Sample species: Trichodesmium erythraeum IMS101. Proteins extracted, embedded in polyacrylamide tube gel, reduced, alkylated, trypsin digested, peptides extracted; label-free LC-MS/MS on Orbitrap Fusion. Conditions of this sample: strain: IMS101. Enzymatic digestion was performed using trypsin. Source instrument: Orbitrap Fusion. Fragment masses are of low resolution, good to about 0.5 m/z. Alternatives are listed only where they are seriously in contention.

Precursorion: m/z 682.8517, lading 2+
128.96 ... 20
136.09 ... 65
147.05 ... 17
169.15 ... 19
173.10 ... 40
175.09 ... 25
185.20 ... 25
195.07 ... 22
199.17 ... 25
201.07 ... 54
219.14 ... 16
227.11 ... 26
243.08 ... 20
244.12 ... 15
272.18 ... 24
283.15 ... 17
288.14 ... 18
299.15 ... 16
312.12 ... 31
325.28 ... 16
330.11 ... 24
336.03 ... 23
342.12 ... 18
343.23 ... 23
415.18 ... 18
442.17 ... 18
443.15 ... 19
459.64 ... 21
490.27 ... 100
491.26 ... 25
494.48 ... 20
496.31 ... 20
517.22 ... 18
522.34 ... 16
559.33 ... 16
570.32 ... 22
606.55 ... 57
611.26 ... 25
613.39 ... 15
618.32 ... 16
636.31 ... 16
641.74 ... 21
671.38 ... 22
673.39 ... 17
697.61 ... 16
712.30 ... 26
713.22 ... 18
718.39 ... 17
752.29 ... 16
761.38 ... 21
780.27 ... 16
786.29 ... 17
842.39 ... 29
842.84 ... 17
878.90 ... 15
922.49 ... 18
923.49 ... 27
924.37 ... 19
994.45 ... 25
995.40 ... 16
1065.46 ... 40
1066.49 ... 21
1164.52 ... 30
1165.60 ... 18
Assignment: TVVAAGNFN[+0.9840]FAPR
Estimated confidence: 95%
Elemental formula: C62H93N17O18
Monoisotopic mass: 1363.6884 Da
Matched intensity: 35%
Cleavages seen: 8 of 12
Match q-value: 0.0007
Protein's organism: Trichodesmium erythraeum
Annotated peaks:
175.09,y1
343.23,y3
490.27,y4
752.29,y6
923.49,y8
994.45,y9
1065.46,y10
1164.52,y11
201.07,b2
442.17,b5
613.39,b7
173.10,a2
272.18,y2 or a3
491.26,y4 iso1
924.37,y8 iso1
995.40,y9 iso1
1066.49,y10 iso1
1165.60,y11 iso1